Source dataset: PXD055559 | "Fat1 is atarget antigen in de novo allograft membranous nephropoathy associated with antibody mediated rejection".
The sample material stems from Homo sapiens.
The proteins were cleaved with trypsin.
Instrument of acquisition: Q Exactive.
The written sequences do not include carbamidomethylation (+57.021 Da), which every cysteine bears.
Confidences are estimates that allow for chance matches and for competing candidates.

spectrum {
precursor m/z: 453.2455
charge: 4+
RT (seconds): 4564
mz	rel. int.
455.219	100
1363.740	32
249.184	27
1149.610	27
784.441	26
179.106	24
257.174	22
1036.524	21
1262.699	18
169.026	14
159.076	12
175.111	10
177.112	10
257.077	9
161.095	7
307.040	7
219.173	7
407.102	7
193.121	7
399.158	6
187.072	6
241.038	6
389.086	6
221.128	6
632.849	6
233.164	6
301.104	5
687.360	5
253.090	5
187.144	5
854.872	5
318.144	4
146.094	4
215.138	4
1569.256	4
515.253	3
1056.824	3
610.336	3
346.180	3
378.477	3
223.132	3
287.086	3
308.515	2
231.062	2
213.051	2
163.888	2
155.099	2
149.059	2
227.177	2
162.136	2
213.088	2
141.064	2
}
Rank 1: DALFTILHDLRPQDR
Confidence: confident
Explained intensity: 29%
Cleavages seen: 7 of 14
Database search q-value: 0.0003
Protein: Inter-alpha-trypsin inhibitor heavy chain H5 (ITIH5, Q86UX2)
Residues: 316-330
Measured neutral mass: 1808.953 Da
Fragment assignments: a2 (159.076) | b2 (187.072) | y8^3+ (346.180) | y4 (515.253) | y6 (784.441) | y8 (1036.524) | y9 (1149.610) | y10 (1262.699) | y11 (1363.740)